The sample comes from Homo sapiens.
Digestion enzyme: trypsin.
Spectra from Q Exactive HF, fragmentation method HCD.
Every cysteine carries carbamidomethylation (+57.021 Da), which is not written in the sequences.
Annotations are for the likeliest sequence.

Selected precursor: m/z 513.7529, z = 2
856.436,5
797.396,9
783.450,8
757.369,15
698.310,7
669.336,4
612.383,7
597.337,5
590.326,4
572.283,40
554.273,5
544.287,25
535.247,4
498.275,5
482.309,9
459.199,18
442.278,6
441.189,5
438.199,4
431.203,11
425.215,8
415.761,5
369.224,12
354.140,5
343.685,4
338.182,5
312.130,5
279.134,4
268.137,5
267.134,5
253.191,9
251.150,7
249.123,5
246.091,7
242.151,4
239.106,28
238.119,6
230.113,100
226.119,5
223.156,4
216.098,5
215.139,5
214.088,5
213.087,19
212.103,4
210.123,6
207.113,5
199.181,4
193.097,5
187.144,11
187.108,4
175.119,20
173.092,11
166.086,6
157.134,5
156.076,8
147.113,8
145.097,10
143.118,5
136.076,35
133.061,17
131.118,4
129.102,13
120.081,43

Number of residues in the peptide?
9 residues in total.

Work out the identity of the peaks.
120.081 [immonium F], 133.061 [y1], 207.113 [a2], 212.103 [y2-H2O], 213.087 [y2-NH3], 230.113 [y2], 312.130 [internal SSH], 338.182 [internal SHL], 425.215 [internal SSHL], 431.203 [a4], 438.199 [y4-NH3], 441.189 [b4-H2O], 459.199 [b4], 544.287 [a5], 554.273 [b5-H2O], 572.283 [b5], 669.336 [b6], 797.396 [b7]

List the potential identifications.
FSSHLPQPN
ID confidence: near certain, 99%

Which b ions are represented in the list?
b4, b5, b6 and b7.

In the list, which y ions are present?
y1 and y2.

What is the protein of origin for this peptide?
Inhibitor of nuclear factor kappa-B kinase subunit alpha (CHUK, O15111), residues 254 to 262.